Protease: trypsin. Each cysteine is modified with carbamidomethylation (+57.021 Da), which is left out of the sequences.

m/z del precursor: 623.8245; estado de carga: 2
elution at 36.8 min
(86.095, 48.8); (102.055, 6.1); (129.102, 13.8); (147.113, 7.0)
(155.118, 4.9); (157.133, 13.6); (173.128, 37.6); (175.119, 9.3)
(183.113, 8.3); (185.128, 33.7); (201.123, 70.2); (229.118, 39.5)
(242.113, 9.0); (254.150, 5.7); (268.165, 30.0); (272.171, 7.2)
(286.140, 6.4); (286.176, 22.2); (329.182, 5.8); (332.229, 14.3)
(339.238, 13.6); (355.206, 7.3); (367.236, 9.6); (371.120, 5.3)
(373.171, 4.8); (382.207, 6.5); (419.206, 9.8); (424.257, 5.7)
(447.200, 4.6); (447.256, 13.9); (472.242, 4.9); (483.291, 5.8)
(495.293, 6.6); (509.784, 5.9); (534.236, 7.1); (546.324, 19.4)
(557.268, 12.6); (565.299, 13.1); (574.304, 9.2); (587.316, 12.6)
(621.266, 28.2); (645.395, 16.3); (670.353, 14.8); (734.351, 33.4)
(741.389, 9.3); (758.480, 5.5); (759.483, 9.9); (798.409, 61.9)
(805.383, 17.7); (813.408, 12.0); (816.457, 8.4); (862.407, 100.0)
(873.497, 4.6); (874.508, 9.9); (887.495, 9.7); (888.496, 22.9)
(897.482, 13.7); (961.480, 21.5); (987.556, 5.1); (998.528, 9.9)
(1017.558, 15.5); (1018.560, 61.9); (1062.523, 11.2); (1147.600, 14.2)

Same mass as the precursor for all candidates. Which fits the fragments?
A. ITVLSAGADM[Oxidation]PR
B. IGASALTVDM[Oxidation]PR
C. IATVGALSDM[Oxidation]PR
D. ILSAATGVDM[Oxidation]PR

IATVGALSDM[Oxidation]PR (C).

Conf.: 99%
Matched peaks:
m/z 862.407: y8+
m/z 798.409: y8-CH4SO+
m/z 86.095: imm(L/I)
m/z 185.128: b2+
m/z 734.351: y6+
m/z 268.165: b3-H2O+
m/z 621.266: y5+
m/z 286.176: b3+
m/z 961.480: y9+
m/z 805.383: y7+
m/z 670.353: y6-CH4SO+
m/z 897.482: y9-CH4SO+
m/z 157.133: a2+
m/z 557.268: y5-CH4SO+
m/z 1062.523: y10+
m/z 998.528: y10-CH4SO+
m/z 419.206: y3+
m/z 367.236: b4-H2O+
m/z 175.119: y1+
m/z 741.389: y7-CH4SO+
m/z 355.206: y3-CH4SO+
m/z 272.171: y2+
m/z 534.236: y4+
m/z 495.293: b6-H2O+
m/z 329.182: int. ATVG
m/z 424.257: b5-H2O+
m/z 472.242: y9-H2O++